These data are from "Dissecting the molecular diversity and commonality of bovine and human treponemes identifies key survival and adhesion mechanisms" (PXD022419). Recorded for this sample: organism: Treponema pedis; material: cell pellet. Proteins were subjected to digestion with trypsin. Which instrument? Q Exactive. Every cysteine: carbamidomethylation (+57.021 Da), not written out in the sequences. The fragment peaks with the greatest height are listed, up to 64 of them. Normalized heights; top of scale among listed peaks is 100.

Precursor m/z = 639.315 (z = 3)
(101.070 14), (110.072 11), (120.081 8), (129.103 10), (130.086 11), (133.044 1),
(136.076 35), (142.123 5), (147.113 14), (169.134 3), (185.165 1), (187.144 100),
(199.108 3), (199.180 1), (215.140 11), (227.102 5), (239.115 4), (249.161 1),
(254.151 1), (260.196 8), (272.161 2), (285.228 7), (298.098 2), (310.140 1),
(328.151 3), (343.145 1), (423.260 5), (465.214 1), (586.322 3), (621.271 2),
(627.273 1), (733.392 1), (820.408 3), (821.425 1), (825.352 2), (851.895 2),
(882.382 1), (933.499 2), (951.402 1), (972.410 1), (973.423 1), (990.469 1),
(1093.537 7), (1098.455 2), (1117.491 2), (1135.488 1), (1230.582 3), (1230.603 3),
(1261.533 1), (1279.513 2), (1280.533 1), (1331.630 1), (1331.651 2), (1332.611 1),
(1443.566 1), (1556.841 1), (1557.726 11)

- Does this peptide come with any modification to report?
  No modification to report.

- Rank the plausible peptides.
  TLGSPETHCLSFYYLK (99%)

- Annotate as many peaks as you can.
  147.113 y1, 260.196 y2, 423.260 y3, 586.322 y4, 733.392 y5, 933.499 y7, 1093.537 y8, 1230.603 y9, 1331.651 y10, 1557.726 y12, 215.140 b2, 272.161 b3, 129.103 y1-18, 130.086 y1-17, 254.151 b3-18, 187.144 a2, 199.108 internal-PE-28, 227.102 internal-PE, 239.115 internal-TH, 298.098 internal-HC, 310.140 internal-PET-18, 328.151 internal-PET, 110.072 imm(H), 120.081 imm(F), 133.044 imm(C(cam)), 136.076 imm(Y)

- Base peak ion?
  The peak at m/z 187.144 is assigned to a2, which represents the first 2 residues (TL), charge 1+, minus CO.

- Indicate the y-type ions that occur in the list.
  y1, y2, y3, y4, y5, y7, y8, y9, y10 and y12.

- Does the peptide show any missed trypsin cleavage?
  There are none.

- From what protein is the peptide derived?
  Uncharacterized protein (TPE_2797, S6A9B2, Treponema pedis), residues 38 to 53.